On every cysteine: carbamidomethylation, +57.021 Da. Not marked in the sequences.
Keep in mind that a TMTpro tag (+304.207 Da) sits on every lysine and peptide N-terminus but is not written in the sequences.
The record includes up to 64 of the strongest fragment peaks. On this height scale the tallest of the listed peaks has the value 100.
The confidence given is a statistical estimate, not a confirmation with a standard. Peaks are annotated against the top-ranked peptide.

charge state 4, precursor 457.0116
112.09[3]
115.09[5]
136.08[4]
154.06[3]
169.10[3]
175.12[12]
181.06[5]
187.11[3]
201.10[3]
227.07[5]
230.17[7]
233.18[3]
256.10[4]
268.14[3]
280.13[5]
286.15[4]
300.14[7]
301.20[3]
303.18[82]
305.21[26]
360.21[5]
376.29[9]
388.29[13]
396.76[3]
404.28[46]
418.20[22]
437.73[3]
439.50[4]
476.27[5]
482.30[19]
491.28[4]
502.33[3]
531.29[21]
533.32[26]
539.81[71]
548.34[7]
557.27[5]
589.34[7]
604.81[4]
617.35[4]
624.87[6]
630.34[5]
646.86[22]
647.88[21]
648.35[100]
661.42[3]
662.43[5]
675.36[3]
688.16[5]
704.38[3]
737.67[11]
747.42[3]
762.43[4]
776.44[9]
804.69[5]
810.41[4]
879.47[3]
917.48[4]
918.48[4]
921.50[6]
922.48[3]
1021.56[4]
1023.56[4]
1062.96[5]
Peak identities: 648.35: b3, 303.18: y2, 539.81: y6++, 404.28: b1, 533.32: b2, 305.21: intact tag, 646.86: y8++, 418.20: y3, 647.88: b6++, 531.29: y4, 482.30: y5++, 175.12: y1, 776.44: internal DKLD, 376.29: a1, 589.34: y7++, 630.34: b3-H2O, 360.21: y6+++, 286.15: y2-NH3, 762.43: internal DVDK, 747.42: b4, 112.09: imm R-NH3
Potential peptides:
- VEDVDKLDQR (prob. 0.99)
Modifications: only the fixed ones
Calculated monoisotopic mass: 1824.0238 Da
Intensity explained: 73%
Cleavages seen: 9 of 9
Protein: Glycogen phosphorylase, muscle form (PYGM, P11217)
Location: 716-725
Measured neutral mass: 1824.017 Da
Order not shown by the fragments: none

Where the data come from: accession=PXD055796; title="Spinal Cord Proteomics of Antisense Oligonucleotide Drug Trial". Organism of origin: Homo sapiens. Sample conditions: run type: fraction series; material: spinal cord tissue; extract: high-pH reversed-phase peptide fraction; fraction: 56. Enzyme used for proteolysis: trypsin. Spectra were recorded on Orbitrap Astral using HCD fragmentation.